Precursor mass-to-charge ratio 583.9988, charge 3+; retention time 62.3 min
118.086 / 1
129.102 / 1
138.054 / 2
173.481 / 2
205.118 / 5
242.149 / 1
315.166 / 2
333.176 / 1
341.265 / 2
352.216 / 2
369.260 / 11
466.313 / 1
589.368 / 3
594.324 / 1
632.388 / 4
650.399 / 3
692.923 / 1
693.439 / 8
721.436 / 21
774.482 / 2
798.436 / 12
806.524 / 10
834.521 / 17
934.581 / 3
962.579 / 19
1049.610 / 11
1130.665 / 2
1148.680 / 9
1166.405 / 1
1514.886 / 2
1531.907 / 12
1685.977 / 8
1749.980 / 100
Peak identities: 589.368 (y5) | 774.482 (y7) | 692.923 (y12++) | 1531.907 (y13) | 1514.886 (y13-NH3) | 1749.980 (prec)
Proposed peptide: AM[Oxidation]FNIRNIGKTLVTR
Confidence: 0.90
Modifications: oxidation on M2
Elemental formula: C76H132N24O21S
Explained intensity: 43%
Bond coverage: 4 of 14
Taxon: Homo sapiens
Neutral mass: 1748.975 Da
Residues whose order the peaks leave open: A1-M2, N4-I8, G9-K10, T11-R15
Likely co-fragmented peptide: RVLPPSALQSV, charge 2, m/z 583.85; its peaks: 118.086 (y1) | 205.118 (y2) | 333.176 (y3) | 369.260 (b3) | 466.313 (b4) | 650.399 (b6) | 721.436 (b7) | 798.436 (y8) | 834.521 (b8) | 962.579 (b9) | 1049.610 (b10)

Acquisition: The origin of the sample is Homo sapiens. Sample details: run type: fraction series; strain: SK-N-MC expressing HLA-A*02:01; material: cells; health: Ewing sarcoma; treatment: untreated; extract: HLA class I peptides (bb7.2 immunoprecipitation); fraction: 10. The spectra come from peptides that were not subjected to protease digestion. Instrument = Orbitrap Fusion.